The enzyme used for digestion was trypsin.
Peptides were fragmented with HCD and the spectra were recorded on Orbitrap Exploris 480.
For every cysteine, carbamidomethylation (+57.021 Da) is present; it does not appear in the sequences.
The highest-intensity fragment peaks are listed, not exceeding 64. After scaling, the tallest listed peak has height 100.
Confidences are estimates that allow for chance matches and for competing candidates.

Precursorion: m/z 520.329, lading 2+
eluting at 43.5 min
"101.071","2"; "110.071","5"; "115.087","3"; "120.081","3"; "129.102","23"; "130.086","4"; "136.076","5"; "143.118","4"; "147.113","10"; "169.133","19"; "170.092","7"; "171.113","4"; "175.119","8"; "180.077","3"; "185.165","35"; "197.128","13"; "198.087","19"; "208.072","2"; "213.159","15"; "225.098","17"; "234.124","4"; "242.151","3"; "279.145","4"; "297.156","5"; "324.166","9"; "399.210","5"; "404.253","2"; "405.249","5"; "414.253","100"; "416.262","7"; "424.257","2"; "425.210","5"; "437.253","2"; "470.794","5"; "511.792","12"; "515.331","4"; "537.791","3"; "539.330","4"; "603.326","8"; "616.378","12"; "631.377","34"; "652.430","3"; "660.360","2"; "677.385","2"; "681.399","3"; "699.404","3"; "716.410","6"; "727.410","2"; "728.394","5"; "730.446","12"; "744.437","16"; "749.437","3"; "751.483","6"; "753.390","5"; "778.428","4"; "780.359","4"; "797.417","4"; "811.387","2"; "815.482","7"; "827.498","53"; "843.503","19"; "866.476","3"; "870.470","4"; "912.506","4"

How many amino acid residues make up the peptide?
Length: 10 residues.

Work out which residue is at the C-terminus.
K (lysine).

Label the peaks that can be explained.
  147.113 y1
  404.253 y3
  631.377 y6
  730.446 y7
  827.498 y8
  414.253 y8++
  470.794 y9++
  213.159 b2
  129.102 y1-H2O
  130.086 y1-NH3
  405.249 y8-H2O++
  185.165 a2
  143.118 int GI-CO
  169.133 int PV-CO
  171.113 int GI
  197.128 int PV
  424.257 int PVGGI

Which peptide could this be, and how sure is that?
VLPVGGIKEK [99%]

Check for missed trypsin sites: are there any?
It contains 1, located after K8.